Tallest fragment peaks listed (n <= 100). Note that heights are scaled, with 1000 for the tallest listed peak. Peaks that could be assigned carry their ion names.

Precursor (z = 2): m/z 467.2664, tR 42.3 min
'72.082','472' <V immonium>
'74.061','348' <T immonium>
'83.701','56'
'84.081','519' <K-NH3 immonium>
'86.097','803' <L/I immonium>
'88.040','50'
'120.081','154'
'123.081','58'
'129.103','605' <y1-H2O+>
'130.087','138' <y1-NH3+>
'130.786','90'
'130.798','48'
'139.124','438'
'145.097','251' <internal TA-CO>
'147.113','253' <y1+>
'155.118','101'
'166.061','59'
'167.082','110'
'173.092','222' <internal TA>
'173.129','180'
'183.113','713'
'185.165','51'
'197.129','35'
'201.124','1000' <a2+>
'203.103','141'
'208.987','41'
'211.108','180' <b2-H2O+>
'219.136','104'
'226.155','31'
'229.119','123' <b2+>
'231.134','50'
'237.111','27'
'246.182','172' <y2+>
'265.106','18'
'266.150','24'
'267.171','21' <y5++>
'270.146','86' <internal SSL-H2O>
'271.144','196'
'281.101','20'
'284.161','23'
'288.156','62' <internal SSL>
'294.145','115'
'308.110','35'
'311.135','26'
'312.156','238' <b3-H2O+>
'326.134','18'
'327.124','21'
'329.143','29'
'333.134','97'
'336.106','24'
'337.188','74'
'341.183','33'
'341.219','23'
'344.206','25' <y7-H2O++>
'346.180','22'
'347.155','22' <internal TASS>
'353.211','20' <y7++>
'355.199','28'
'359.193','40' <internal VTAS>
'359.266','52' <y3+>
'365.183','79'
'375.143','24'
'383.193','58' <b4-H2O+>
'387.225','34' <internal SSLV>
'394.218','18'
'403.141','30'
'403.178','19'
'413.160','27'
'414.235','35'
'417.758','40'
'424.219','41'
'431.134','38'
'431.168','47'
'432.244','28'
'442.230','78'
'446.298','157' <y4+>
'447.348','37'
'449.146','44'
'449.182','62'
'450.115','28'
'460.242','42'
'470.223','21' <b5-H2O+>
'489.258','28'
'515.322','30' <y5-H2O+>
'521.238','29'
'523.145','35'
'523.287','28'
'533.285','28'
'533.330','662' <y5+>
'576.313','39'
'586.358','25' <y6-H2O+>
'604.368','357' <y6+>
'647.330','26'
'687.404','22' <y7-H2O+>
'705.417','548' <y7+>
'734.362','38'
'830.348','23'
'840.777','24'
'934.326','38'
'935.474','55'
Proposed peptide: EVTASSLVK
Probability correct: 99%
Chemical formula: C40H72N10O15 | Mass error: +0.4 ppm | Share of listed intensity explained: 63% | Measured neutral mass: 932.518 Da | Order taken from the database: E1-V2

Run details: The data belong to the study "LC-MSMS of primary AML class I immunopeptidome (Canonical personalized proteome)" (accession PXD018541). Taxon: Homo sapiens. Sample details: material: leukemic blasts; clinical group: acute myeloid leukemia; extract: MHC class I peptides. Protease treatment was omitted before the peptides were measured. Instrument | Q Exactive HF.